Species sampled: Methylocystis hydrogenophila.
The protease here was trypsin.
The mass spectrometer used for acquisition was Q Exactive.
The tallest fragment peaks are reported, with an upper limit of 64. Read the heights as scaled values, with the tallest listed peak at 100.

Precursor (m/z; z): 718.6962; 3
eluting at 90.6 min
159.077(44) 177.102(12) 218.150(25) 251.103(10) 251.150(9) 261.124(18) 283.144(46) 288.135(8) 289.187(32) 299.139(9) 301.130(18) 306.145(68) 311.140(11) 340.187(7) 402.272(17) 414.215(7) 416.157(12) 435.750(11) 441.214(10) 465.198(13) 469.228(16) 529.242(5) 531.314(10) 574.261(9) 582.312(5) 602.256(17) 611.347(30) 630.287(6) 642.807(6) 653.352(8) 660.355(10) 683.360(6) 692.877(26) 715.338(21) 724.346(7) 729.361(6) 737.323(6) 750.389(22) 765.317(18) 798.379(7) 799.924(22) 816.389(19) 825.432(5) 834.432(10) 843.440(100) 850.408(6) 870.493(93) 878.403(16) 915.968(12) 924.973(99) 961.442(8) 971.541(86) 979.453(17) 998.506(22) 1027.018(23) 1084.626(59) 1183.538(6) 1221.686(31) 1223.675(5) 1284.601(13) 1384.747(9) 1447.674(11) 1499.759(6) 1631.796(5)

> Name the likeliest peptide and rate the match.
TGFYSVDYHLTPLEQ[Deamidated]IAAK
Confidence in the match: 99%

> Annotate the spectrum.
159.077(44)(b2) 177.102(12)(?) 218.150(25)(y2) 251.103(10)(internal-YS) 251.150(9)(internal-HL) 261.124(18)(?) 283.144(46)(internal-FY-CO) 288.135(8)(b3-H2O) 289.187(32)(y3) 299.139(9)(?) 301.130(18)(internal-YH) 306.145(68)(b3) 311.140(11)(internal-FY) 340.187(7)(internal-PLE) 402.272(17)(y4) 414.215(7)(internal-YHL) 416.157(12)(internal-DYH) 435.750(11)(y8 2+) 441.214(10)(?) 465.198(13)(internal-YSVD) 469.228(16)(internal-PLEQ[Deamidated]) 529.242(5)(internal-DYHL) 531.314(10)(y5) 574.261(9)(?) 582.312(5)(internal-PLEQ[Deamidated]I) 602.256(17)(?) 611.347(30)(y11 2+) 630.287(6)(?) 642.807(6)(?) 653.352(8)(internal-PLEQ[Deamidated]IA) 660.355(10)(y6) 683.360(6)(?) 692.877(26)(y12 2+) 715.338(21)(?) 724.346(7)(?) 729.361(6)(?) 737.323(6)(?) 750.389(22)(y13 2+) 765.317(18)(?) 798.379(7)(?) 799.924(22)(y14 2+) 816.389(19)(?) 825.432(5)(?) 834.432(10)(y15-H2O 2+) 843.440(100)(y15 2+) 850.408(6)(?) 870.493(93)(y8) 878.403(16)(?) 915.968(12)(y16-H2O 2+) 924.973(99)(y16 2+) 961.442(8)(?) 971.541(86)(y9) 979.453(17)(?) 998.506(22)(y17 2+) 1027.018(23)(y18 2+) 1084.626(59)(y10) 1183.538(6)(b10) 1221.686(31)(y11) 1223.675(5)(?) 1284.601(13)(b11) 1384.747(9)(y12) 1447.674(11)(?) 1499.759(6)(?) 1631.796(5)(?)

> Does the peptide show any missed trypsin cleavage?
Zero.

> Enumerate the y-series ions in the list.
y2, y3, y4, y5, y6, y8, y9, y10, y11, y12, y13, y14, y15, y16, y17 and y18.

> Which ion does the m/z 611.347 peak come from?
The peak at m/z 611.347 belongs to y11 2+, i.e. the last 11 residues (HLTPLEQIAAK), charge 2+.

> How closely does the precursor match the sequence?
The mass error is -0.6 ppm, as the calculated m/z is 718.6966.